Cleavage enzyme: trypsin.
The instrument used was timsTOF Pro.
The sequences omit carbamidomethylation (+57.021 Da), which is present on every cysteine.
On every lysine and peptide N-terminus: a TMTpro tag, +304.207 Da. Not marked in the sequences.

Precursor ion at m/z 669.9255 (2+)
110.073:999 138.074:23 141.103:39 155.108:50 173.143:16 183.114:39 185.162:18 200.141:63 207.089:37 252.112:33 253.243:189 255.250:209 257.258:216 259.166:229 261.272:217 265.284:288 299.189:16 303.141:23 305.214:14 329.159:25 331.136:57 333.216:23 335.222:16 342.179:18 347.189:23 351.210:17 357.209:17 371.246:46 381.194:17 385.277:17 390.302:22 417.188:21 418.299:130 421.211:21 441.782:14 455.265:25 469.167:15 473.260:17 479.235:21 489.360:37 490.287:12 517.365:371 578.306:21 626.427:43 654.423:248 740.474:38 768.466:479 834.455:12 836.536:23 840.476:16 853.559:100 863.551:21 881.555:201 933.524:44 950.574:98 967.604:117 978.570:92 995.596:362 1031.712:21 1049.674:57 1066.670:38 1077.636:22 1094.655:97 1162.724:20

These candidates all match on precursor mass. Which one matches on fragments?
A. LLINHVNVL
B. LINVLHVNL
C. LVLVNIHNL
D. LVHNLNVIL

Option D.

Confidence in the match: very strong
Matched peaks: {"110.07": "immonium H", "305.21": "intact tag", "342.18": "int. NLN", "390.30": "a1", "418.30": "b1", "479.24": "int. HNLN", "517.37": "b2", "626.43": "a3", "654.42": "b3", "740.47": "a4", "768.47": "b4", "853.56": "a5", "863.55": "b5-H2O", "881.56": "b5", "967.60": "a6", "978.57": "b6-NH3", "995.60": "b6", "1066.67": "a7", "1077.64": "b7-NH3", "1094.66": "b7"}